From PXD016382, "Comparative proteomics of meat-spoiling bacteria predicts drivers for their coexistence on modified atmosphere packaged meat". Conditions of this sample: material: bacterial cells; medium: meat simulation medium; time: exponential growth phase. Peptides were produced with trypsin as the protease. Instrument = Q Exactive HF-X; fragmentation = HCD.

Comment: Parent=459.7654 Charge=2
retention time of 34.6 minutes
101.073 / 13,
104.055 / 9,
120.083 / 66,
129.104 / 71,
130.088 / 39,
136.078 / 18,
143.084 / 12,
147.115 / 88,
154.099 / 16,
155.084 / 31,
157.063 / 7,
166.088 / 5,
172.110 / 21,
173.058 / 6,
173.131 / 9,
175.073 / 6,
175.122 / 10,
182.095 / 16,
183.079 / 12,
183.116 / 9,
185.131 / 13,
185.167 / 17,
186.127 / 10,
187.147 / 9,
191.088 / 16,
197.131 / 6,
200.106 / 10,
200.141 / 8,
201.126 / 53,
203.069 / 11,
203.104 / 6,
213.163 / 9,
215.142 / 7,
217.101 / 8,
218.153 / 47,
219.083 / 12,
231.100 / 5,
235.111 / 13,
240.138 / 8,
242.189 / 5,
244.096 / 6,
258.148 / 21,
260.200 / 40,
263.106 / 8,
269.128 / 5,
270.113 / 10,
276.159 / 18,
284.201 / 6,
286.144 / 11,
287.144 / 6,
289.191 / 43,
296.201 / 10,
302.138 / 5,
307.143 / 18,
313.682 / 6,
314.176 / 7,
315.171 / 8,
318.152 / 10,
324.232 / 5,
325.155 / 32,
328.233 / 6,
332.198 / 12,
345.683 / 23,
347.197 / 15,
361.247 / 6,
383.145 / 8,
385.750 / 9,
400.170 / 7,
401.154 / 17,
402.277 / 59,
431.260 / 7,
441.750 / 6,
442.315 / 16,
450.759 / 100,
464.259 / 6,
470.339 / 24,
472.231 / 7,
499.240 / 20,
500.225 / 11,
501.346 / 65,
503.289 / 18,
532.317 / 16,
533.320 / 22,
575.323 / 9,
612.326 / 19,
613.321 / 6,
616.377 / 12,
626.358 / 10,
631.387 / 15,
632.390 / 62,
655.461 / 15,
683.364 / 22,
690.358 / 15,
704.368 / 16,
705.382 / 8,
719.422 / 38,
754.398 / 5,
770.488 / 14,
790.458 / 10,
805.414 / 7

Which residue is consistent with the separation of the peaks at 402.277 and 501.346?
Gap 99.069: valine (V), residue mass 99.068.

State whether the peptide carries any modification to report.
No, there is none to report.

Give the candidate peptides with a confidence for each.
QASMVLAAK
Probability correct: 99%

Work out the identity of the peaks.
- a1, 101.073
- immonium M, 104.055
- y1-H2O, 129.104
- y1-NH3, 130.088
- AA internal, 143.084
- y1, 147.115
- a2, 172.110
- b2-H2O, 182.095
- b2-NH3, 183.079
- LA internal, 185.131
- VL-CO internal, 185.167
- SM-CO internal, 191.088
- b2, 200.106
- y2-H2O, 200.141
- y2-NH3, 201.126
- VL internal, 213.163
- y2, 218.153
- SM internal, 219.083
- b3-H2O, 269.128
- b3-NH3, 270.113
- VLA internal, 284.201
- y3, 289.191
- SMV internal, 318.152
- b4-H2O, 400.170
- b4-NH3, 401.154
- y4, 402.277
- precursor-H2O²⁺, 450.759
- b5-H2O, 499.240
- b5-NH3, 500.225
- y5, 501.346
- b6-H2O, 612.326
- y6, 632.390
- b7-H2O, 683.364
- y7, 719.422
- b8-H2O, 754.398
- y8, 790.458

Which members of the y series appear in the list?
y1, y2, y3, y4, y5, y6, y7 and y8.